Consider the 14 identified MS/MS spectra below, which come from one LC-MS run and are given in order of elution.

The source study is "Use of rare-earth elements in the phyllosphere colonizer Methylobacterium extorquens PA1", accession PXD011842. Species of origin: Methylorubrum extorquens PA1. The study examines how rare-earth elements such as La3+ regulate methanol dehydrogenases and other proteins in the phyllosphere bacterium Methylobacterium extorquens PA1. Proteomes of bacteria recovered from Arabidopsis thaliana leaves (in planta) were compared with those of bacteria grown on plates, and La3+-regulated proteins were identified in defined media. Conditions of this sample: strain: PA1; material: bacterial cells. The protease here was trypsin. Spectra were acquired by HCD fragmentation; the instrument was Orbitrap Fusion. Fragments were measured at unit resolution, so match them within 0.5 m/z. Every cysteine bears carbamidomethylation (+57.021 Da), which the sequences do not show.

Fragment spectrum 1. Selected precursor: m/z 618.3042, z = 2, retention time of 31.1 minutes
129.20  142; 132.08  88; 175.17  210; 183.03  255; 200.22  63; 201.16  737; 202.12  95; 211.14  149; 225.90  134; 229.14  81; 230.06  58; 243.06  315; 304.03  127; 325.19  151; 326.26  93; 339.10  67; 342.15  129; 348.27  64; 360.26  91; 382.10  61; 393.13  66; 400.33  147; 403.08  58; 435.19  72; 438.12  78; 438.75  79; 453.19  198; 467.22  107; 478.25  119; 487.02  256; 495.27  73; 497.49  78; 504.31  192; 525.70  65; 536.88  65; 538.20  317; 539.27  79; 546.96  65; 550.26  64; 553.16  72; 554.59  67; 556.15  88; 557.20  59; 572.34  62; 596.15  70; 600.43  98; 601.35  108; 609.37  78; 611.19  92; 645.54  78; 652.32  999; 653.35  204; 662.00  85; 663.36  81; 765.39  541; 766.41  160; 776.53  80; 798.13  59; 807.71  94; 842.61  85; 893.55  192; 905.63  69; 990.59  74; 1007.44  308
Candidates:
1. EVNQINAYER	99%
Assigned peaks:
175.17,y_1
304.03,y_2
467.22,y_3
538.20,y_4
652.32,y_5
765.39,y_6
893.55,y_7
1007.44,y_8
504.31,y_8++
229.14,b_2
990.59,y_8-NH3
211.14,b_2-H2O
325.19,b_3-H2O
453.19,b_4-H2O
201.16,a_2
609.37,prec-H2O++
539.27,y_4 M+1
653.35,y_5 M+1
766.41,y_6 M+1

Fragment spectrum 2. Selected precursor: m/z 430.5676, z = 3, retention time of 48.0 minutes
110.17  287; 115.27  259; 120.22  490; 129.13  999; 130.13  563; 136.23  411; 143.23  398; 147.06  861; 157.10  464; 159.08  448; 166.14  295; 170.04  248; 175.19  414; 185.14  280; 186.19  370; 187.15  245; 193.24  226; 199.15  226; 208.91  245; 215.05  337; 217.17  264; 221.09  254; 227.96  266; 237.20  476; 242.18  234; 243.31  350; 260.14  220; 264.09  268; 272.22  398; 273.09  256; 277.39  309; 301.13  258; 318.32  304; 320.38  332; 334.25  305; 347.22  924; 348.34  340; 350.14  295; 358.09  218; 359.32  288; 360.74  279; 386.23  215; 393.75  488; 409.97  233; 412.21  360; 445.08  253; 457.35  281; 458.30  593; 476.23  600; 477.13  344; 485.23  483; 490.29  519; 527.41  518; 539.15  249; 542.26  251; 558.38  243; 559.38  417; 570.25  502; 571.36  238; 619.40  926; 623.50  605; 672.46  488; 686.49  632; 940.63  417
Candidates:
1. LVHYGPFESLK	99%
Assigned peaks:
147.06,y_1
260.14,y_2
347.22,y_3
476.23,y_4
360.74,y_6++
539.15,y_9++
350.14,b_3
570.25,b_5
334.25,b_6++
242.18,y_2-H2O
185.14,a_2
110.17,H immonium
120.22,F immonium
136.23,Y immonium
571.36,b_5 M+1

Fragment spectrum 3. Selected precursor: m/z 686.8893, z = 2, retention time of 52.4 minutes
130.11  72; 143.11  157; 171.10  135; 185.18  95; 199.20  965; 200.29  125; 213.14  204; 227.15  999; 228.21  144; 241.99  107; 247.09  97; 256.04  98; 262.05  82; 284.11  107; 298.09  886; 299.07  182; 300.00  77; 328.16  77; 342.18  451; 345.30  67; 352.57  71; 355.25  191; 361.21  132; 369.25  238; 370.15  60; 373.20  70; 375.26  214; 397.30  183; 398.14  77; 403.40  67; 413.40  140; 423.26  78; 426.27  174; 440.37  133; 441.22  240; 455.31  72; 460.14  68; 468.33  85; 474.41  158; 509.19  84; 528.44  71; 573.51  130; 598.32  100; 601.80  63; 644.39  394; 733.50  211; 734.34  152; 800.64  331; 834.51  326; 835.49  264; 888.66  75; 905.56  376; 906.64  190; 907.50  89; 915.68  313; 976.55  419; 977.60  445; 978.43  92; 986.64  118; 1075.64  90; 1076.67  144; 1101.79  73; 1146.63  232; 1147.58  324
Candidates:
1. LIAVAATGTDVVDK	99%
Assigned peaks:
262.05,y_2
361.21,y_3
460.14,y_4
733.50,y_7
834.51,y_8
905.56,y_9
976.55,y_10
1075.64,y_11
1146.63,y_12
227.15,b_2
298.09,b_3
397.30,b_4
468.33,b_5
130.11,y_1-NH3
888.66,y_9-NH3
199.20,a_2
369.25,a_4
440.37,a_5
906.64,y_9 M+1

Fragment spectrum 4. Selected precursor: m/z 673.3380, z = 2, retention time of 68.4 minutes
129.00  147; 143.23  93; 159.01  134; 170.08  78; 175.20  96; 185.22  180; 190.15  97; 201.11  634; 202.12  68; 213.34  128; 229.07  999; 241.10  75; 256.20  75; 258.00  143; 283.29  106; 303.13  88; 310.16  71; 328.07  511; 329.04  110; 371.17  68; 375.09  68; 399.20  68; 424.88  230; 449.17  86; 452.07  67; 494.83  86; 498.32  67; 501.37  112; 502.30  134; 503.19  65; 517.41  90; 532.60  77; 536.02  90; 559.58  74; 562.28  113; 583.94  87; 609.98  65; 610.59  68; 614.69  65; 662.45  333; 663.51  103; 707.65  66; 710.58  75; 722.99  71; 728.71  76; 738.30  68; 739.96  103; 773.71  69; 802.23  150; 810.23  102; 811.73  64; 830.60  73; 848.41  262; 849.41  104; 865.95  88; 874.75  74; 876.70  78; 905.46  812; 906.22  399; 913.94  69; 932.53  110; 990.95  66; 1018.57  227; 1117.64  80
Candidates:
1. DIVLGWCAQGAR	99%
Assigned peaks:
175.20,y_1
303.13,y_3
502.30,y_5
662.45,y_6
848.41,y_7
424.88,y_7++
905.46,y_8
1018.57,y_9
1117.64,y_10
559.58,y_10++
229.07,b_2
328.07,b_3
498.32,b_5
310.16,b_3-H2O
201.11,a_2
159.01,W immonium
663.51,y_6 M+1
849.41,y_7 M+1

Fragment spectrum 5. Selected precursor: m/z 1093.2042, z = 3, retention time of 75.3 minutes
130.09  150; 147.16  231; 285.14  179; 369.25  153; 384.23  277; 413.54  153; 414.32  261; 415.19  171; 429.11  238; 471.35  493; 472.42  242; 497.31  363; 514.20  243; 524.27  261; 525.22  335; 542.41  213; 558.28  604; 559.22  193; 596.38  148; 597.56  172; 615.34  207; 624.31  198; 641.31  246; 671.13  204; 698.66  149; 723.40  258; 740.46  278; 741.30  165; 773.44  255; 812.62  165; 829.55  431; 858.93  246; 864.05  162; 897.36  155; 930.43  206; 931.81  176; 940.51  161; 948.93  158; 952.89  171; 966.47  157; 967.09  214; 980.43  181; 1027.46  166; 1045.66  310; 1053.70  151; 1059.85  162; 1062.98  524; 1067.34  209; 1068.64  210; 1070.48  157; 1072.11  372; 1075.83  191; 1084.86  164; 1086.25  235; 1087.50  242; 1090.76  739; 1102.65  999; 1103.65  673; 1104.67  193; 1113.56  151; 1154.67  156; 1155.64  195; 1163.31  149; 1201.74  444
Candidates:
1. AGENGIVVANQTPFYGESGGQVGDTGTISGPGLK	99%
Assigned peaks:
147.16,y_1
414.32,y_4
471.35,y_5
558.28,y_6
829.55,y_9
1045.66,y_11
1102.65,y_12
1201.74,y_13
858.93,y_19++
940.51,y_20++
1062.98,y_22++
429.11,b_5
542.41,b_6
641.31,b_7
740.46,b_8
1154.67,b_12
524.27,b_6-H2O
723.40,b_8-NH3
1053.70,b_11 or y_22-H2O++
1087.50,prec-H2O+++
559.22,y_6 M+1
741.30,b_8 M+1
1103.65,y_12 M+1

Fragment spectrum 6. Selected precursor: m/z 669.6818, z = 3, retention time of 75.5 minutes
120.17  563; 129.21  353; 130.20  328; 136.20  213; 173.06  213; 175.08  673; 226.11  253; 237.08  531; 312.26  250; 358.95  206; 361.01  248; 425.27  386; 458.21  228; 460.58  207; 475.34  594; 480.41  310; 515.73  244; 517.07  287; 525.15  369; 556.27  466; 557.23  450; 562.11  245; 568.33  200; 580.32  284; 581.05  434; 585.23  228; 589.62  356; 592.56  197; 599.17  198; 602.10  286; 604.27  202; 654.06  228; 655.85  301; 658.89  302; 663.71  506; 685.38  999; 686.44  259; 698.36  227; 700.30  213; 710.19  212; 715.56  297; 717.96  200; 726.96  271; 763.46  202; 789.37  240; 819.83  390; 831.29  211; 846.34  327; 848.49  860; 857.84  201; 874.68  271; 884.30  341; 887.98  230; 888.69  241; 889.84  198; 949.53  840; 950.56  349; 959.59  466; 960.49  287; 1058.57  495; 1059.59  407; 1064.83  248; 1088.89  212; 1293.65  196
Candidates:
1. LREWLFGGVTYEMLHR	99%
Assigned peaks:
175.08,y_1
312.26,y_2
425.27,y_3
556.27,y_4
685.38,y_5
949.53,y_7
525.15,y_8++
585.23,b_4
698.36,b_5
959.59,b_8
480.41,b_8++
1058.57,b_9
568.33,b_4-NH3
475.34,y_7++ or y_12+++
580.32,b_10++ or y_14+++
848.49,y_6 or b_14++
663.71,prec-H2O+++
120.17,F immonium
136.20,Y immonium
686.44,y_5 M+1
950.56,y_7 M+1
960.49,b_8 M+1
1059.59,b_9 M+1

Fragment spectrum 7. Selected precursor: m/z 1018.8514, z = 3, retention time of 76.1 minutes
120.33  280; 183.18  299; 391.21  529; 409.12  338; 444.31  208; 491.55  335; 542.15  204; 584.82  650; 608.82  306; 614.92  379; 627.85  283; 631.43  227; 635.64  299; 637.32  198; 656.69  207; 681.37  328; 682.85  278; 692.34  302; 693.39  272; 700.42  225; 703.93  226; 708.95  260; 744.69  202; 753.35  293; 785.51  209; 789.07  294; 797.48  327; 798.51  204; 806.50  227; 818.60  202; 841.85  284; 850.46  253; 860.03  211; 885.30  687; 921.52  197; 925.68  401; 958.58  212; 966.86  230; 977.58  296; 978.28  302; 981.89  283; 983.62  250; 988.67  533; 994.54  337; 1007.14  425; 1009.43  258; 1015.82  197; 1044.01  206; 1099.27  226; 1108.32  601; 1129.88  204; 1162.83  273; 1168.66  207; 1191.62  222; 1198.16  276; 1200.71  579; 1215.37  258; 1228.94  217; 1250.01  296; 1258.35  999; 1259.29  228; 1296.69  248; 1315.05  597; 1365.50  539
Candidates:
1. EPVTLDGGAEGVLFTGELTPADGQGTPAARK	90%
Assigned peaks:
542.15,y_5
700.42,y_7
885.30,y_9
1168.66,y_12
584.82,y_12++
635.64,y_13++
1044.01,y_21++
1108.32,y_22++
1200.71,y_25++
1258.35,y_26++
1315.05,y_27++
1365.50,y_28++
1099.27,y_22-H2O++
1191.62,y_25-H2O++
409.12,b_4-H2O
637.32,b_6-H2O
1296.69,b_27-H2O++
983.62,b_20-H2O++ or y_10-NH3
120.33,F immonium

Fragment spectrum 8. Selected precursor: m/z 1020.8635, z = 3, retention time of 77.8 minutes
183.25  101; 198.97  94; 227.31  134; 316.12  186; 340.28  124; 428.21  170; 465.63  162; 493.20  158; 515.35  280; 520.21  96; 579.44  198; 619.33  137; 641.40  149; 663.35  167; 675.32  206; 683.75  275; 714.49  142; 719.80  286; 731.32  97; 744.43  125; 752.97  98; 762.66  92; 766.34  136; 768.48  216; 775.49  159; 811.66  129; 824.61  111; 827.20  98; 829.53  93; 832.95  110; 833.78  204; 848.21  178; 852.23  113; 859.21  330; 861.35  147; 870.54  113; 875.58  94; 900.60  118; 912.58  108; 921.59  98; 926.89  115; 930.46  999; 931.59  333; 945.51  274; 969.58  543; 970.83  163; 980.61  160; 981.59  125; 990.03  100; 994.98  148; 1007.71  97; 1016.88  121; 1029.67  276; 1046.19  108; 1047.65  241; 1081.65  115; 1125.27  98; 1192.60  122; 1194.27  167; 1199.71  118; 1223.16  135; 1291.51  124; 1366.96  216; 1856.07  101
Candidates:
1. LSGAVGDQKIPGNQLGFSVYVPIGTNSEGR	90%
Assigned peaks:
663.35,y_6
930.46,y_9
1029.67,y_10
515.35,y_10++
1192.60,y_11
1291.51,y_12
1366.96,y_26++
428.21,b_5
619.33,b_13++
683.75,b_14++
768.48,b_16++
1016.88,b_20++
1199.71,b_24++
183.25,b_2-H2O
832.95,b_17-H2O++
1007.71,b_20-H2O++
912.58,y_17++ or y_9-H2O
969.58,b_10 or y_18++
931.59,y_9 M+1

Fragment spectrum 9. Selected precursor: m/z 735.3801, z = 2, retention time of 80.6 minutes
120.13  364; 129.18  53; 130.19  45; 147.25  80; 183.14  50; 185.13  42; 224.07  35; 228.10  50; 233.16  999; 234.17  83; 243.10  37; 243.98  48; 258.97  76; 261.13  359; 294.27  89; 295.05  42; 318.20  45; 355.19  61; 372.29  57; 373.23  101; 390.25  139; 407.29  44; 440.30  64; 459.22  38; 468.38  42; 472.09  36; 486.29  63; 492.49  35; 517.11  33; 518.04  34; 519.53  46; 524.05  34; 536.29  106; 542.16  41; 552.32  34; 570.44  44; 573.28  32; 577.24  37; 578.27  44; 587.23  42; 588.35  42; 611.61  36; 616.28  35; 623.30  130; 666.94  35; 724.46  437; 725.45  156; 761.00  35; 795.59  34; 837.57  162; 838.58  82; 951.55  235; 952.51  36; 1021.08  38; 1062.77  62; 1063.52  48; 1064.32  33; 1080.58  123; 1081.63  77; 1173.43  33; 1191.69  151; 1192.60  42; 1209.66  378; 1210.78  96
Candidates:
1. FIEENITSELFK	99%
Assigned peaks:
147.25,y_1
294.27,y_2
407.29,y_3
536.29,y_4
623.30,y_5
724.46,y_6
837.57,y_7
951.55,y_8
1080.58,y_9
1209.66,y_10
261.13,b_2
390.25,b_3
129.18,y_1-H2O
1191.69,y_10-H2O
243.10,b_2-H2O
372.29,b_3-H2O
373.23,b_3-NH3
616.28,b_5-NH3
233.16,a_2
725.45,y_6 M+1
838.58,y_7 M+1
952.51,y_8 M+1
1081.63,y_9 M+1
1210.78,y_10 M+1

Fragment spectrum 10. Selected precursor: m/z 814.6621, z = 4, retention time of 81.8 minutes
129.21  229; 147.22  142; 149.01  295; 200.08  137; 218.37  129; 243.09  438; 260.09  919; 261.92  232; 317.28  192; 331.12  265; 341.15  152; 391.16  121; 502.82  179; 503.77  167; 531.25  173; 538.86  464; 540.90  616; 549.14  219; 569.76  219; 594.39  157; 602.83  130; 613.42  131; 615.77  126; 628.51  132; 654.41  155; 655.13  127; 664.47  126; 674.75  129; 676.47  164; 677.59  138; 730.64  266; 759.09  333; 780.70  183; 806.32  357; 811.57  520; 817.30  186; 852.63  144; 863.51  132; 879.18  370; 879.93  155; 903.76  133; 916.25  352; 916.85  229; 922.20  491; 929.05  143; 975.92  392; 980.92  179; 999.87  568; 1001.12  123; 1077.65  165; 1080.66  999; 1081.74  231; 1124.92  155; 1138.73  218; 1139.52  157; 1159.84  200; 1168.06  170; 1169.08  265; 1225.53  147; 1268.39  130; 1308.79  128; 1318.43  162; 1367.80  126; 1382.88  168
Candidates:
1. MQAYQVSIGTLDKEAPTDGLFDAKPFDAVK	90%
Assigned peaks:
147.22,y_1
317.28,y_3
676.47,y_6
1168.06,y_22++
1268.39,y_24++
879.18,y_25+++
975.92,y_27+++
999.87,y_28+++
260.09,b_2
331.12,b_3
1308.79,y_25-H2O++
243.09,b_2-NH3
654.41,y_12++ or b_12++

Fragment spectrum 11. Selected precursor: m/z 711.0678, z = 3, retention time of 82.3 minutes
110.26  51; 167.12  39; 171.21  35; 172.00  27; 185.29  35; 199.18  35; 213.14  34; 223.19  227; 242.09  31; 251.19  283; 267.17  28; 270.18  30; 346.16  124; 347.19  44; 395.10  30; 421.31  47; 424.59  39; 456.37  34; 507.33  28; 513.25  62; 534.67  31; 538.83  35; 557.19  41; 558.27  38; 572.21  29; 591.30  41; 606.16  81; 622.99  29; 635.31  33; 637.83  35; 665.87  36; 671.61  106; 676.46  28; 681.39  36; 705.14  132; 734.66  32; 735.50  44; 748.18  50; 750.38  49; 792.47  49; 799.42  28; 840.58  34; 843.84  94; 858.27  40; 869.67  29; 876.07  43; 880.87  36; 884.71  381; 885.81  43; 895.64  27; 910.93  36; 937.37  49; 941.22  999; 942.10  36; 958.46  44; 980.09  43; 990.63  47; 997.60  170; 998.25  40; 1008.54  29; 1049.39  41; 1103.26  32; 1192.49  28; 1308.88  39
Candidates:
1. HLLGIEGLSRPDIEALLER	99%
Assigned peaks:
843.84,y_7
958.46,y_8
606.16,y_10++
799.42,y_14++
884.71,y_16++
941.22,y_17++
997.60,y_18++
251.19,b_2
421.31,b_4
538.83,b_10++
346.16,b_3-H2O
223.19,a_2
705.14,prec-H2O+++

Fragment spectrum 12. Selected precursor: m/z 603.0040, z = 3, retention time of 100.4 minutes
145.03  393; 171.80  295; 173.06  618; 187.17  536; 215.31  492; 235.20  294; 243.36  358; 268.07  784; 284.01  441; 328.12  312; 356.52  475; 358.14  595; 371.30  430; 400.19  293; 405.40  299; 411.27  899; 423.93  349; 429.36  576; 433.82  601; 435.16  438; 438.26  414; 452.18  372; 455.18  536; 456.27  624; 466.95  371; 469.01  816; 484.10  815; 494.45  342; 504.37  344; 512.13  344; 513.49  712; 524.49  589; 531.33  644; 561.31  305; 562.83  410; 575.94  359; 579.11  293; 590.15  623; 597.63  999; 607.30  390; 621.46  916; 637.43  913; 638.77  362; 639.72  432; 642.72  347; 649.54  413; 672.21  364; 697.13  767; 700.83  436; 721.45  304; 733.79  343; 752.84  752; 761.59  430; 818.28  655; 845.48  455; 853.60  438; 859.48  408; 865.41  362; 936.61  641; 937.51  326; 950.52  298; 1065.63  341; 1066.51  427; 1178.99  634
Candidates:
1. ATLEDVIEADILLHVR	99%
Assigned peaks:
411.27,y_3
524.49,y_4
637.43,y_5
865.41,y_7
936.61,y_8
469.01,y_8++
1065.63,y_9
590.15,y_10++
639.72,y_11++
697.13,y_12++
761.59,y_13++
818.28,y_14++
173.06,b_2
642.72,b_12++
145.03,a_2
937.51,y_8 M+1

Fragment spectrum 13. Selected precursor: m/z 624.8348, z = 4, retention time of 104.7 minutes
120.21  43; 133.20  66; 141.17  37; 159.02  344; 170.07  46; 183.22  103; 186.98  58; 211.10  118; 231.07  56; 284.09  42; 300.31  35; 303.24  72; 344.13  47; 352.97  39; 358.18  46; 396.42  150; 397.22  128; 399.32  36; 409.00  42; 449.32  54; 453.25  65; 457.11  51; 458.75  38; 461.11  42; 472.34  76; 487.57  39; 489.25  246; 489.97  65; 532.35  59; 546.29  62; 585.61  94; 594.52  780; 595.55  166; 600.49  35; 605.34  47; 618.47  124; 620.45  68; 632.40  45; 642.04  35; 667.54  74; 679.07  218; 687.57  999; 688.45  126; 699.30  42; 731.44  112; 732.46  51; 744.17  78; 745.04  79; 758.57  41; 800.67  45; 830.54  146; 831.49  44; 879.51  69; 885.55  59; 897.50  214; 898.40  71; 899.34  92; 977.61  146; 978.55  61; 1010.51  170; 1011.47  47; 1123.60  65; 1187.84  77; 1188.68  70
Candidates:
1. EHSLTVDDLIWPLFVIEGEKR	99%
Assigned peaks:
303.24,y_2
489.25,y_4
618.47,y_5
731.44,y_6
830.54,y_7
977.61,y_8
1187.84,y_10
594.52,y_10++
687.57,y_11++
800.67,y_13++
667.54,b_6
897.50,b_8
1010.51,b_9
1123.60,b_10
472.34,y_4-NH3
585.61,y_10-H2O++
879.51,b_8-H2O
120.21,F immonium
159.02,W immonium
732.46,y_6 M+1
831.49,y_7 M+1
898.40,b_8 M+1
978.55,y_8 M+1
1011.47,b_9 M+1
1188.68,y_10 M+1

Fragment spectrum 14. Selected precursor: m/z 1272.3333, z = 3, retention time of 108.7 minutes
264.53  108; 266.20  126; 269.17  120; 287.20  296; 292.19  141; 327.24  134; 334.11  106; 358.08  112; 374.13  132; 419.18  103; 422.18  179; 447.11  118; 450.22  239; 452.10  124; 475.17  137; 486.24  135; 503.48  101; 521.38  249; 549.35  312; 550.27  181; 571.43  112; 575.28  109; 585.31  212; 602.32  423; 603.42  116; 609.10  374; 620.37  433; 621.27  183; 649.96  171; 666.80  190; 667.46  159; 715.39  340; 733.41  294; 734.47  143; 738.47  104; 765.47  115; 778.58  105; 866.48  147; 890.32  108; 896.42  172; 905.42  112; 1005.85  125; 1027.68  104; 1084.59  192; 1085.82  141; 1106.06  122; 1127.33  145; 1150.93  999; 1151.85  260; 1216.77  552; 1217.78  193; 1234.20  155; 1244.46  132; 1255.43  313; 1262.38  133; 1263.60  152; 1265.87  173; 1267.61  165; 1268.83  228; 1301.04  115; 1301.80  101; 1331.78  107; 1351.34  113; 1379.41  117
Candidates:
1. GTQYVAIYYGVGGWPGVGLVFDLADPTAGLGAVGAFKK	90%
Assigned peaks:
1216.77,y_13
609.10,y_13++
1331.78,y_14
1301.04,y_27++
287.20,b_3
450.22,b_4
549.35,b_5
620.37,b_6
733.41,b_7
896.42,b_8
269.17,b_3-H2O
602.32,b_6-H2O
715.39,b_7-H2O
422.18,a_4 or y_3
1150.93,y_24++ or b_22++
603.42,b_6-H2O M+1
621.27,b_6 M+1
734.47,b_7 M+1
1217.78,y_13 M+1